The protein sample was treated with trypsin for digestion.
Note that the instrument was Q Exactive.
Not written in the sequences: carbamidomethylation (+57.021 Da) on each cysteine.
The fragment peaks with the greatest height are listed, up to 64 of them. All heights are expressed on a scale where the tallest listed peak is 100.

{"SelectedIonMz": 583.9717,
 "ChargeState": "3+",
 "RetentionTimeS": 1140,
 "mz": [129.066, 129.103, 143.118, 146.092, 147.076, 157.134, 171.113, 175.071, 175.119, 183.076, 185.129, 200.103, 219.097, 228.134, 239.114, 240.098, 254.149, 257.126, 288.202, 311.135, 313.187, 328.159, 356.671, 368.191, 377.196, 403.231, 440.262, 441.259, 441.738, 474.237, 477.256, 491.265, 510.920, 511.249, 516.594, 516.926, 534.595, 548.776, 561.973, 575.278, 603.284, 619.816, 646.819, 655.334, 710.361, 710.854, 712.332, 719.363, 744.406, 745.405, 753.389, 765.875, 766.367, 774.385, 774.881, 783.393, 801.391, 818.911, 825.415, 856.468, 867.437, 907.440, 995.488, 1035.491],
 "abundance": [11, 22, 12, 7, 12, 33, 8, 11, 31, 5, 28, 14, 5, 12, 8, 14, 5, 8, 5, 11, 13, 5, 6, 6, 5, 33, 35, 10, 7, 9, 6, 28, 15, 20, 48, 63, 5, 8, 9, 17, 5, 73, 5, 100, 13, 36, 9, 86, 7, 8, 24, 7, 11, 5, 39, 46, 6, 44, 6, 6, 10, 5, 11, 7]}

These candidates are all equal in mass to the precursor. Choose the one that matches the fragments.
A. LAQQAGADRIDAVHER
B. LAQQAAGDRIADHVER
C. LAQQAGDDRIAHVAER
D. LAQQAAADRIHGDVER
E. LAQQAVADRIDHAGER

Option D: LAQQAAADRIHGDVER.

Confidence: 99%
Peak assignments:
a2: 157.134
y1: 175.119
b2: 185.129
int. AQ: 200.103
int. QQ: 257.126
b3: 313.187
int. AQQ: 328.159
y6++: 356.671
y3: 403.231
y8++: 491.265
y9++: 548.776
y5: 575.278
y11++: 619.816
y12-NH3++: 646.819
y12++: 655.334
y13-H2O++: 710.361
y13-NH3++: 710.854
y6: 712.332
y13++: 719.363
y14-H2O++: 774.385
y14-NH3++: 774.881
y14++: 783.393
y15++: 818.911
y7: 825.415